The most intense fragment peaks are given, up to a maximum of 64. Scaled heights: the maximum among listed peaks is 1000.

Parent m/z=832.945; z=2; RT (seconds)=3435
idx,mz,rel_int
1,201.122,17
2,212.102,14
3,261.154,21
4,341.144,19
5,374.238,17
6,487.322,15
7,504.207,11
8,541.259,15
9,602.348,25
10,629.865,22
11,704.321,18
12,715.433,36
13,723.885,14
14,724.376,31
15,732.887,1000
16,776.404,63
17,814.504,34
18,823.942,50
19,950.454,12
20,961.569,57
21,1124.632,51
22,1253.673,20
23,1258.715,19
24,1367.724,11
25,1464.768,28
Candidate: LSPNEYFVLDIINK
Conf.: almost certain
Runners-up: none
Theoretical neutral mass: 1663.8821 Da | Intensity explained: 97% | Bonds covered: 12 of 13 | Neutral mass: 1663.875 Da | Order not shown by the fragments: N13-K14
Interpreted peaks: 261.154: y2 +NK; 374.238: y3 +I; 487.322: y4 +I; 602.348: y5 +D; 715.433: y6 +L; 814.504: y7 +V; 961.569: y8 +F; 1124.632: y9 +Y; 1253.673: y10 +E; 1367.724: y11 +N; 1464.768: y12 +P; 732.887: y12^2; 776.404: y13^2 +S; 201.122: b2 +LS; 541.259: b5 +PNE; 704.321: b6 +Y; 950.454: b8 +FV; 723.885: y12-H2O^2; 724.376: y12-NH3^2; 823.942: p-H2O^2; 212.102: int. PN; 341.144: int. PNE; 504.207: int. PNEY

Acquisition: Conditions of this sample: run type: standard. The data were collected using HCD fragmentation. Source: synthetic peptides.